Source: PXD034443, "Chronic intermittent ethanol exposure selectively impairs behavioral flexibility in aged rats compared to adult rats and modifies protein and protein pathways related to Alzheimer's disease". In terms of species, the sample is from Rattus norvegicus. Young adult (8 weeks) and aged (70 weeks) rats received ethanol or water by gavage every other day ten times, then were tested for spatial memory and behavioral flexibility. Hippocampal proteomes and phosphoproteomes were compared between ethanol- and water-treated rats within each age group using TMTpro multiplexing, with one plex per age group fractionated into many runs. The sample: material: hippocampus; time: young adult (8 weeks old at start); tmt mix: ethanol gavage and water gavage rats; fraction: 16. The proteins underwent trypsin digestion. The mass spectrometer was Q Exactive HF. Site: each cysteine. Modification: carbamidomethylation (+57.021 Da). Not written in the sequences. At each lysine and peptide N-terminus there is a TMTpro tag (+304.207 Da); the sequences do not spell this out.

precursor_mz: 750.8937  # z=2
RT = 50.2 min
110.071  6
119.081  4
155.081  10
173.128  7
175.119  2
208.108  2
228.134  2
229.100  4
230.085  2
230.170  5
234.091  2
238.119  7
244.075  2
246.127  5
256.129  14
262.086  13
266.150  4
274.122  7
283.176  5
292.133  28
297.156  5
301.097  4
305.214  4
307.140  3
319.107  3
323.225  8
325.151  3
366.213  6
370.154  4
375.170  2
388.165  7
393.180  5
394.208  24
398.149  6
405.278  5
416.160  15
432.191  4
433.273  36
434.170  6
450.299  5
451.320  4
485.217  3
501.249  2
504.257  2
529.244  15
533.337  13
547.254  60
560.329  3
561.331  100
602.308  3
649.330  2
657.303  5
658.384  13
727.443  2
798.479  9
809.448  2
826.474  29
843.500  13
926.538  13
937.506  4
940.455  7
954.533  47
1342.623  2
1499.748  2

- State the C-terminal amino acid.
  Leucine or isoleucine [L/I].

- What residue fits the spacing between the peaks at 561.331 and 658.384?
  The gap equals 97.053 and corresponds to proline (P), which has a residue mass of 97.053.

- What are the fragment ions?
  292.133 y(2) +CI, 393.180 y(3) +T, 547.254 y(5) +PG, 940.455 y(9), 433.273 b(1) +Q, 561.331 b(2) +Q, 658.384 b(3) +P, 826.474 b(5) +PA, 954.533 b(6) +Q, 274.122 y(2)-H2O, 375.170 y(3)-H2O, 432.191 y(4)-H2O, 529.244 y(5)-H2O, 657.303 y(6)-H2O, 809.448 b(5)-NH3, 937.506 b(6)-NH3, 405.278 a(1), 533.337 a(2), 798.479 a(5), 926.538 a(6), 155.081 internal-PG, 234.091 internal-TC-CO, 238.119 internal-PGT-H2O, 244.075 internal-TC-H2O, 256.129 internal-PGT, 262.086 internal-TC, 266.150 internal-PPA, 297.156 internal-PAQ, 301.097 internal-GTC-H2O, 319.107 internal-GTC, 394.208 internal-QPPA, 416.160 internal-PGTC, 305.214 tag ion

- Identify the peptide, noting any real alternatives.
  {"QQPPAQPGTCI": 0.99}